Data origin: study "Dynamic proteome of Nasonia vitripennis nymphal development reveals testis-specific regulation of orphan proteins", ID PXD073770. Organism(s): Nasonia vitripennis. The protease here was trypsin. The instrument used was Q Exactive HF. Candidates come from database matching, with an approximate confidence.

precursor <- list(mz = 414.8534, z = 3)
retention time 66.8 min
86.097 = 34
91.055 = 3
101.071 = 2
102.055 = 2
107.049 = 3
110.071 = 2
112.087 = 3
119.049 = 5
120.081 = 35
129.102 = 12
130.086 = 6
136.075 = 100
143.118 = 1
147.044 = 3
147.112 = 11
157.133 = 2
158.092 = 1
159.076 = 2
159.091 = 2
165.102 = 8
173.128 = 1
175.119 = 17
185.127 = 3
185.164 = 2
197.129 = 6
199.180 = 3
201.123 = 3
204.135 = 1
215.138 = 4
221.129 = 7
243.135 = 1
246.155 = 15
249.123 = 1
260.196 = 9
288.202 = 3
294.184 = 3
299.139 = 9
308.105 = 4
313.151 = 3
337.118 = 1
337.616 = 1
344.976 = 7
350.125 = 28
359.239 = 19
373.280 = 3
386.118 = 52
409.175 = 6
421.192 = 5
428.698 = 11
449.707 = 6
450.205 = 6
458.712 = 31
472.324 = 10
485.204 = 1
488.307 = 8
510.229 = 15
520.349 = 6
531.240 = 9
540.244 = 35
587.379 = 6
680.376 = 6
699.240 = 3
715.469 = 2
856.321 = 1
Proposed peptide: YYGAYDLLAR with a calcium ion in place of two protons (+37.947 Da); the site is not settled, probability 0.90
Marked peaks: 86.097 -> immonium L/I, 112.087 -> immonium R-NH3, 136.075 -> immonium Y, 157.133 -> int(LA-CO), 158.092 -> y1-NH3, 175.119 -> y1, 185.127 -> int(LA), 246.155 -> y2, 299.139 -> a2, 313.151 -> y5++, 359.239 -> y3, 409.175 -> precursor-NH3+++, 421.192 -> y7-H2O++, 449.707 -> y8-H2O++, 450.205 -> y8-H2O++ isotope, 458.712 -> y8++, 472.324 -> y4, 531.240 -> y9-H2O++, 540.244 -> y9++